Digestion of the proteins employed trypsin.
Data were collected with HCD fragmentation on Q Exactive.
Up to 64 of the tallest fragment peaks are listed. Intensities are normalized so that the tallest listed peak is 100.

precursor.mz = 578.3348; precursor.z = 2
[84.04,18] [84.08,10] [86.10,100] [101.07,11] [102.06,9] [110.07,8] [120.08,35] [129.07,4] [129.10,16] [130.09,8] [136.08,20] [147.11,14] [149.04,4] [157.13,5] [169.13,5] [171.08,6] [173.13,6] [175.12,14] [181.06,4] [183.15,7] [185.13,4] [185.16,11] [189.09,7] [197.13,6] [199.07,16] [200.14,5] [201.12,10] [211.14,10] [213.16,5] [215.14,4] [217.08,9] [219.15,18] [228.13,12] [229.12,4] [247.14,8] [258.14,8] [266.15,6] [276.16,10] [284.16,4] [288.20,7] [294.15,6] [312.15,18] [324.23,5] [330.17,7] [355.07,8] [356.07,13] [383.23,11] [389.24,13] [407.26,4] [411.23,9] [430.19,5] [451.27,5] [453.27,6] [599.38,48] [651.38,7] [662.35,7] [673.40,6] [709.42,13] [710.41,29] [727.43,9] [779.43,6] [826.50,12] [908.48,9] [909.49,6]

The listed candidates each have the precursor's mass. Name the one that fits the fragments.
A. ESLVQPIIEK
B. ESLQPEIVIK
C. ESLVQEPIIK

A, sequence ESLVQPIIEK. Matched b and y ions stand at 8 for A, 4 for B and 6 for C.

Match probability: 0.99
Assigned peaks: 86.10: L/I immonium; 599.38: y5; 710.41: y6-NH3; 84.04: E-H2O immonium; 312.15: b3-H2O; 199.07: b2-H2O; 129.10: y1-H2O; 147.11: y1; 709.42: y6-H2O; 389.24: y3; 826.50: y7; 228.13: int VQ; 185.16: int LV-CO; 101.07: Q immonium; 201.12: int SL; 84.08: K-NH3 immonium; 211.14: int PI; 276.16: y2; 217.08: b2; 102.06: a1; 411.23: b4-H2O; 727.43: y6; 130.09: y1-NH3; 258.14: y2-H2O; 330.17: b3; 189.09: a2; 183.15: int PI-CO; 453.27: int PIIE; 173.13: int SL-CO; 200.14: int VQ-CO; 324.23: int PII; 213.16: int LV